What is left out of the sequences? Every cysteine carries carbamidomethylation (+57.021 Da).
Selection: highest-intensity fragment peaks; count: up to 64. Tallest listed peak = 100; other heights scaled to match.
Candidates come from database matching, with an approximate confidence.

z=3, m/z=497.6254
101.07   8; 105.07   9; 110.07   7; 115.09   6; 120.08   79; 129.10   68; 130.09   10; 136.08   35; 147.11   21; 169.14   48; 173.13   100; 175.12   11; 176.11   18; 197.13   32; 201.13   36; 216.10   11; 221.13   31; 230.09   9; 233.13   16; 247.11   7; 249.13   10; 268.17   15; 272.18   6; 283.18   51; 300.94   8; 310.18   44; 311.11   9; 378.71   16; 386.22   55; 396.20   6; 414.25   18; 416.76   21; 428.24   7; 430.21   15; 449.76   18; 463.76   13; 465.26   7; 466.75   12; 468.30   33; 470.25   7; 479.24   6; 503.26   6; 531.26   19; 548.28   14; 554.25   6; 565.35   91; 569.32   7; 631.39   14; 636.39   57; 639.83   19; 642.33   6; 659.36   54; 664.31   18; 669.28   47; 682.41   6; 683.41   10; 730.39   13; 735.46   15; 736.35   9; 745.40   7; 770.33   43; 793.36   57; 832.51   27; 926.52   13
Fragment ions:
175.12  y1
268.17  int. PVA
272.18  y2
283.18  y5++
378.71  b7++
416.76  y8++
428.24  b8++
430.21  b4
463.76  b9++
468.30  y4
531.26  b5
565.35  y5
636.39  y6
642.33  b6-NH3
659.36  b6
735.46  y7
832.51  y8
926.52  b9
Matches:
1. RSGETKPVAPPVPR - 0.99
Mods: none; Monoisotopic mass: 1489.8365 Da; Explained intensity: 31%; Bonds covered: 9 of 13; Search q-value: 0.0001; Species: Carnobacterium maltaromaticum; Precursor neutral mass: 1489.854 Da

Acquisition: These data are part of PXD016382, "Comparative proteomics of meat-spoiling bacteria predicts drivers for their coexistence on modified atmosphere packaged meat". Conditions of this sample: material: bacterial cells; medium: meat simulation medium; time: exponential growth phase. The sample was digested using trypsin. Fragmentation: HCD; instrument: Q Exactive HF-X.